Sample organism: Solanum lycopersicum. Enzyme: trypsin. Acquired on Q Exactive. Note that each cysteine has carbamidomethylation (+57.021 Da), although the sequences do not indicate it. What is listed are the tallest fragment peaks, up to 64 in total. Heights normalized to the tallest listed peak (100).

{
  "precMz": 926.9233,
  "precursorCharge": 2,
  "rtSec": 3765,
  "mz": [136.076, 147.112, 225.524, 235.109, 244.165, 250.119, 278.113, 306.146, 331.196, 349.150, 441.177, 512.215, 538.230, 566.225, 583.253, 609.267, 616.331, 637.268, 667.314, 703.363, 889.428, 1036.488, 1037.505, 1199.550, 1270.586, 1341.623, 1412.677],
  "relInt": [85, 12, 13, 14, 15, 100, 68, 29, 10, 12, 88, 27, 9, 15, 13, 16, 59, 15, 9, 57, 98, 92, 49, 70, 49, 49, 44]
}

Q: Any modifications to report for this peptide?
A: No modifications to list.

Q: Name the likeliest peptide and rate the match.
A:
1) NYYAAAYFGESPTSSPK [0.99]

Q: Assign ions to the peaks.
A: [(136.08, "immonium Y"), (147.11, "y1"), (235.11, "internal YA"), (244.17, "y2"), (250.12, "a2"), (278.11, "b2"), (306.15, "internal YAA"), (331.20, "y3"), (441.18, "b3"), (512.22, "b4"), (566.23, "b5-NH3"), (583.25, "b5"), (616.33, "y6"), (637.27, "b6-NH3"), (703.36, "y7"), (889.43, "y9"), (1036.49, "y10"), (1199.55, "y11"), (1270.59, "y12"), (1341.62, "y13"), (1412.68, "y14")]

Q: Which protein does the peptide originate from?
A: Alpha-mannosidase (D3TI68), residues 542 to 558; the same sequence is also encoded elsewhere (other genes: 1).